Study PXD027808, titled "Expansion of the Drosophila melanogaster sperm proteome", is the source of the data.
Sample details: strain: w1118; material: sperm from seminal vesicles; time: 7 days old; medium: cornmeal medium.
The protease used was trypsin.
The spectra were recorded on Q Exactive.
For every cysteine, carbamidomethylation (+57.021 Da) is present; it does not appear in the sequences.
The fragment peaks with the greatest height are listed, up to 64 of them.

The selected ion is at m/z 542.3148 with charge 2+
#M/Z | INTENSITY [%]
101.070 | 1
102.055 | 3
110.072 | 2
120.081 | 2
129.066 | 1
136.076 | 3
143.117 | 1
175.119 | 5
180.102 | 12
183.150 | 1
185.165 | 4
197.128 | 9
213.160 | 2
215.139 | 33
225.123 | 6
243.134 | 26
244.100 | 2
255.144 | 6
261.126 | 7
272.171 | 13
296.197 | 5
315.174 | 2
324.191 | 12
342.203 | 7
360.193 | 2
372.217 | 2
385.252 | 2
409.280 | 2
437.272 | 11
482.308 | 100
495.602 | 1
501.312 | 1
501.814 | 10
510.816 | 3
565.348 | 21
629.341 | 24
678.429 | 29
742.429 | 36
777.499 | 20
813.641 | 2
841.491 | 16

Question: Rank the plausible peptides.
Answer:
  ELVLM[+15.9949]PLPR [very high, 99%]

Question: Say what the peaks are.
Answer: 102.055 a1+; 175.119 y1+; 185.165 int(LV-CO); 213.160 int(LV); 215.139 a2+; 225.123 b2-H2O+; 243.134 b2+; 255.144 y2-NH3+; 261.126 int(LM[+15.9949]); 272.171 y2+; 315.174 y5++; 324.191 b3-H2O+; 342.203 b3+; 360.193 int(VLM[+15.9949]); 385.252 y3+; 437.272 b4-H2O+; 482.308 y4+; 565.348 y5-CH4SO+; 629.341 y5+; 678.429 y6-CH4SO+; 742.429 y6+; 777.499 y7-CH4SO+; 841.491 y7+

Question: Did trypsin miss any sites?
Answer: No site was missed.

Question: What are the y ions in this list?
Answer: y1, y2, y3, y4, y5, y6 and y7.

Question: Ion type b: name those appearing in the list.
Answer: b2 and b3.

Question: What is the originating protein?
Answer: Terribly reduced optic lobes, isoform BD (trol, A0ACD4DAU3), residues 3365 to 3373.